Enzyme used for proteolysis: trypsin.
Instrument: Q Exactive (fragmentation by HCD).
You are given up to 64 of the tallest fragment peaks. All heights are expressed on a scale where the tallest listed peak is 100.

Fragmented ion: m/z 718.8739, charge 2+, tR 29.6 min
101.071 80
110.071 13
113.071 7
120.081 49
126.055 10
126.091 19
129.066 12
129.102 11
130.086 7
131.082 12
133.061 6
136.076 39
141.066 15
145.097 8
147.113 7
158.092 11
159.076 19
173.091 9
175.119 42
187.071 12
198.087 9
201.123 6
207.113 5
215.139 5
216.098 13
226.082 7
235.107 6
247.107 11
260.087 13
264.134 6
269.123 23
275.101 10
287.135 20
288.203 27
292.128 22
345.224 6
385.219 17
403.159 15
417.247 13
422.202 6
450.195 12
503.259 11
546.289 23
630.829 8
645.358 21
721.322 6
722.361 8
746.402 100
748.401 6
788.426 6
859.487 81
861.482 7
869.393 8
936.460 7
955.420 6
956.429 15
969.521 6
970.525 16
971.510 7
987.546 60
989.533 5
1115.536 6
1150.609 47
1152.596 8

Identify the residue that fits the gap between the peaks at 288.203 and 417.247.
It works out to 129.044, which fits glutamate (E) (residue mass 129.043).

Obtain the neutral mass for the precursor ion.
1435.733 Da, which is the difference m/z − 1.00728 multiplied by 2.

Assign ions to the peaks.
175.119 = y1 | 288.203 = y2 | 417.247 = y3 | 546.289 = y4 | 645.358 = y5 | 746.402 = y6 | 859.487 = y7 | 987.546 = y8 | 1150.609 = y9 | 159.076 = b2 | 287.135 = b3 | 450.195 = b4 | 158.092 = y1-NH3 | 970.525 = y8-NH3 | 630.829 = y10-H2O²⁺ | 141.066 = b2-H2O | 269.123 = b3-H2O | 131.082 = a2 | 422.202 = a4 | 198.087 = int. SQ-H2O | 201.123 = int. TV | 215.139 = int. IT | 216.098 = int. SQ | 264.134 = int. QY-CO | 292.128 = int. QY | 101.071 = Q immonium | 136.076 = Y immonium

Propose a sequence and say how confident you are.
ASQYQITVEELR
Chance of being right: 99%

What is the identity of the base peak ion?
At m/z 746.402: y6, corresponding to the last 6 residues (TVEELR), charge 1+.

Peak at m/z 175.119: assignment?
That's y1 at m/z 175.119, in other words the last residue (R), charge 1+.